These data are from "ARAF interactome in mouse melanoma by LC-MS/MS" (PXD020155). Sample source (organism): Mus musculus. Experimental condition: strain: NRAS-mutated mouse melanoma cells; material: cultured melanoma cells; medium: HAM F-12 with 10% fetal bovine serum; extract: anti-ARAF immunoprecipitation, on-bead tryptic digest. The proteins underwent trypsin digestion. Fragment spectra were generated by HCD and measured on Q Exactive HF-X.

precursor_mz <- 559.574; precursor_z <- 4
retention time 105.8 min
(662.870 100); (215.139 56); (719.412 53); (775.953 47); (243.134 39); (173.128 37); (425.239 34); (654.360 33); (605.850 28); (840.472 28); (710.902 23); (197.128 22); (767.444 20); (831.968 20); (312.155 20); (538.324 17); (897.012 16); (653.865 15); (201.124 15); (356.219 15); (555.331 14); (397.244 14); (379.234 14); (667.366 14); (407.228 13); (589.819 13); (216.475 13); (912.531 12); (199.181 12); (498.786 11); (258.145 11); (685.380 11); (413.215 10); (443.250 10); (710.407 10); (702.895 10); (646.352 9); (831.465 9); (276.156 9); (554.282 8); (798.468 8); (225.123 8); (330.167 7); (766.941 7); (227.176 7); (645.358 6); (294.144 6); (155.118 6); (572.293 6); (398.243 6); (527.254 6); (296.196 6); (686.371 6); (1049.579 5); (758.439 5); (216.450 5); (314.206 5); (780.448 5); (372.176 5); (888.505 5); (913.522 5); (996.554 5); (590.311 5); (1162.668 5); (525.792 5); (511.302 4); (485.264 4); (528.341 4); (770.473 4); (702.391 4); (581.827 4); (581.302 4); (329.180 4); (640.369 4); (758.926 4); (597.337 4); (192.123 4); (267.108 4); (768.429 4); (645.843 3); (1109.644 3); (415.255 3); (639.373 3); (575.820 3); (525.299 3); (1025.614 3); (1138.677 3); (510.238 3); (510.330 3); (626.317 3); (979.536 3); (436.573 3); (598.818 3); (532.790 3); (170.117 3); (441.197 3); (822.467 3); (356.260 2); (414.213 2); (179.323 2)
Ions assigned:
276.156 → y2+
413.215 → y3+
527.254 → y4+
626.317 → y5+
996.554 → y8+
498.786 → y8++
1109.644 → y9+
555.331 → y9++
605.850 → y10++
662.870 → y11++
719.412 → y12++
775.953 → y13++
840.472 → y14++
897.012 → y15++
243.134 → b2+
330.167 → b3+
443.250 → b4+
685.380 → b6+
798.468 → b7+
258.145 → y2-H2O+
510.238 → y4-NH3+
979.536 → y8-NH3+
597.337 → y10-NH3++
653.865 → y11-H2O++
654.360 → y11-NH3++
710.407 → y12-H2O++
710.902 → y12-NH3++
766.941 → y13-H2O++
767.444 → y13-NH3++
831.465 → y14-H2O++
831.968 → y14-NH3++
888.505 → y15-NH3++
225.123 → b2-H2O+
312.155 → b3-H2O+
425.239 → b4-H2O+
538.324 → b5-H2O+
667.366 → b6-H2O+
780.448 → b7-H2O+
215.139 → a2+
415.255 → a4+
173.128 → int LS-CO
199.181 → int IL-CO
201.124 → int LS
227.176 → int IL
267.108 → int HE
296.196 → int LSI-H2O
314.206 → int LSI
329.180 → int LNT
356.219 → int ILE
Sequence: ELSILELLNTLLRTVNHEK
Confidence: very strong, 99%
Modifications: none
Chemical formula: C99H171N27O31
Monoisotopic mass: 2234.2634 Da
Share of listed intensity explained: 74%
Organism: Mus musculus